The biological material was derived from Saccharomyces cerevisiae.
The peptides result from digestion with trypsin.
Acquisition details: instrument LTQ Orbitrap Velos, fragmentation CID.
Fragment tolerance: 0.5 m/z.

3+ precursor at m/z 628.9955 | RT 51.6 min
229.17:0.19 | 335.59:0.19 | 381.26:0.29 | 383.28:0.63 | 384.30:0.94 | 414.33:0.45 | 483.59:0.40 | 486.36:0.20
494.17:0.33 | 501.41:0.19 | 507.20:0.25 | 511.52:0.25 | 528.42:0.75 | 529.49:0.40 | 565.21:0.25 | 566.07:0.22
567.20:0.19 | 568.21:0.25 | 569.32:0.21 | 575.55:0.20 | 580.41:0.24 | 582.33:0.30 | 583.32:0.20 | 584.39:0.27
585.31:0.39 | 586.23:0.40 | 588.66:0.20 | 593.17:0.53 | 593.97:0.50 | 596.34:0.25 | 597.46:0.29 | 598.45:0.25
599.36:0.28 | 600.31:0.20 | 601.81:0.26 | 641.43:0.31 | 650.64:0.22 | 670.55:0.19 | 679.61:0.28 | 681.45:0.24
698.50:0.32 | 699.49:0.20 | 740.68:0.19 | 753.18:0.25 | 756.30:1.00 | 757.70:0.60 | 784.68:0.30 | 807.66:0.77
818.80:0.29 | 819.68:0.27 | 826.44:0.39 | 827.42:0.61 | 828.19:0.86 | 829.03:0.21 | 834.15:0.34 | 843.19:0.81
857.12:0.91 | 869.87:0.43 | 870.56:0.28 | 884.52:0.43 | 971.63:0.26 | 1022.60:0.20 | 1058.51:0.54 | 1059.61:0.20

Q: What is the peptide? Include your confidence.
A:
1. SLKQQLESSQDIFFSK (confidence 99%)

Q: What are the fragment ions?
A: 381.26 is y3, 528.42 is y4, 641.43 is y5, 756.30 is y6, 884.52 is y7, 971.63 is y8, 486.36 is y8 2+, 1058.51 is y9, 843.19 is y14 2+, 229.17 is b4 2+, 585.31 is b5, 698.50 is b6, 827.42 is b7, 414.33 is b7 2+, 501.41 is b9 2+, 565.21 is b10 2+, 679.61 is b12 2+, 753.18 is b13 2+, 826.44 is b14 2+, 869.87 is b15 2+, 681.45 is b6-NH3, 670.55 is b12-H2O 2+ or a6, 1059.61 is y9 M+1

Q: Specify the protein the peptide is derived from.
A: Rho-GTPase-activating protein RGD3 (RGD3, P38870), residues 378 to 393.

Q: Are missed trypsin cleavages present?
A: Missed cleavages: 1; C-terminal to K3.